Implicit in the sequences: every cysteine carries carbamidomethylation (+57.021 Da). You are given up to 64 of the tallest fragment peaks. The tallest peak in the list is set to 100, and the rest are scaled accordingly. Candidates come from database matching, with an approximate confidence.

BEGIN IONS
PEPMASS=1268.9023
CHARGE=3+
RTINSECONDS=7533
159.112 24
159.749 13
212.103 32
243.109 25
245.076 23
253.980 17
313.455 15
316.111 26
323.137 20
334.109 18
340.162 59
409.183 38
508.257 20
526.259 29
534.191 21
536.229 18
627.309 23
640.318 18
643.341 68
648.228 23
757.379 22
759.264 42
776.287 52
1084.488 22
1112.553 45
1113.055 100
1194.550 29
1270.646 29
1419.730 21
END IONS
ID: SMDEANQPLLTDQYQCYAEEYEKLQNPNQSVV
Estimated confidence: tentative
Runners-up: none found
Annotation:
  643.34 y6
  757.38 y7 +N
  334.11 b3 +SMD
  534.19 b5 +EA
  648.23 b6 +N
  776.29 b7 +Q
  759.26 b7-NH3
  316.11 int(DEA)
  340.16 int(NQP)
  526.26 int(PNQSV)

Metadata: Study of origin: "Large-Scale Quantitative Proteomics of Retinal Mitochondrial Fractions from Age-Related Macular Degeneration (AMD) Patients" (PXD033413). The sample material stems from Homo sapiens. The sample: material: retinal pigment epithelium, organelle-enriched fraction; clinical group: early AMD (Minnesota Grading System stage 2). Protease for the digest: trypsin. Mass spectrometer: Orbitrap Fusion Lumos.